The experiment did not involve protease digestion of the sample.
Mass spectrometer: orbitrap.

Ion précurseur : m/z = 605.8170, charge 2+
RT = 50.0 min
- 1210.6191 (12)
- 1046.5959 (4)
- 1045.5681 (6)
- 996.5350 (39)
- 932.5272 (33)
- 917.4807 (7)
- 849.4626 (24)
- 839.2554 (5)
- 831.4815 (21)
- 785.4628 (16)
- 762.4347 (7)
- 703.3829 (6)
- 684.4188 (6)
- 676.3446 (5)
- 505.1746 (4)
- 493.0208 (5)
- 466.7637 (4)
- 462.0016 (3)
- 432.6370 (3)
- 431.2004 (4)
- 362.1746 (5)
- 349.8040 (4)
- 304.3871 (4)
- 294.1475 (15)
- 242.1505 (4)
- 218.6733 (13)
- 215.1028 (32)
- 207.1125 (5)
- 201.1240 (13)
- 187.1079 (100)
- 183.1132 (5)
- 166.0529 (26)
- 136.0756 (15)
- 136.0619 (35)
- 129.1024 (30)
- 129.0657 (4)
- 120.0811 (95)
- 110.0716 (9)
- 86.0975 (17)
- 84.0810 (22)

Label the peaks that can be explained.
166.0529 y1 +M[+15.9949] | 294.1475 y2 +K | 762.4347 y6 | 849.4626 y7 +S | 996.5350 y8 +F | 215.1028 b2 +DV | 362.1746 b3 +F | 676.3446 b6 +SAR | 917.4807 b8 +IQ | 1045.5681 b9 +K | 785.4628 y7-CH4SO | 932.5272 y8-CH4SO | 431.2004 b4-H2O | 187.1079 a2 | 1210.6191 p | 242.1505 int(IQ) | 84.0810 K-NH3 immonium | 86.0975 L/I immonium | 120.0811 F immonium

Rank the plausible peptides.
DVFSARIQKM[+15.9949] (very high, 99%)

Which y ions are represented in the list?
y1, y2, y6, y7 and y8.

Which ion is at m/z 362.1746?
The peak at m/z 362.1746 belongs to b3, i.e. the first 3 residues (DVF), charge 1+.

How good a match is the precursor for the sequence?
Against the calculated m/z of 605.8161, the error is +1.5 ppm.